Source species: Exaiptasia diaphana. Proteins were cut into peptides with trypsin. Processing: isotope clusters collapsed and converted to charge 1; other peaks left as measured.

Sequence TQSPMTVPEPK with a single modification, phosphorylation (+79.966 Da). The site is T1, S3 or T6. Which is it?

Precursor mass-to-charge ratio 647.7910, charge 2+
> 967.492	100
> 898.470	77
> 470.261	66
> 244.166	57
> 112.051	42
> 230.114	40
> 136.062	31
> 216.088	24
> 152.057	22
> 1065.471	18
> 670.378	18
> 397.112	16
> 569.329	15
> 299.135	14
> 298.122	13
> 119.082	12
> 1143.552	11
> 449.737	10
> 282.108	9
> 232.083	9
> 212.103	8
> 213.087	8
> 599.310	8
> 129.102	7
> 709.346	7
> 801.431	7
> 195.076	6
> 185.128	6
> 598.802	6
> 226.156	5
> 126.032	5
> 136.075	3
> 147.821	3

The modification is on S3: TQS(ph)PMTVPEPK. What is seen for b2 at 230.114 and y9 at 1065.471 fits S3 and does not fit T1. b3 at 397.112, y6 at 670.378 and y8 at 898.470: consistent with S3, not with T6.

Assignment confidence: high, 99%
Labelled peaks: {"129.102": "y1-H2O", "212.103": "b2-H2O", "213.087": "b2-NH3", "226.156": "y2-H2O", "230.114": "b2", "244.166": "y2", "299.135": "b3-H3PO4", "397.112": "b3", "449.737": "y8(2+)", "470.261": "y4", "569.329": "y5", "598.802": "parent-H3PO4(2+)", "670.378": "y6", "898.470": "y8", "967.492": "y9-H3PO4", "1065.471": "y9"}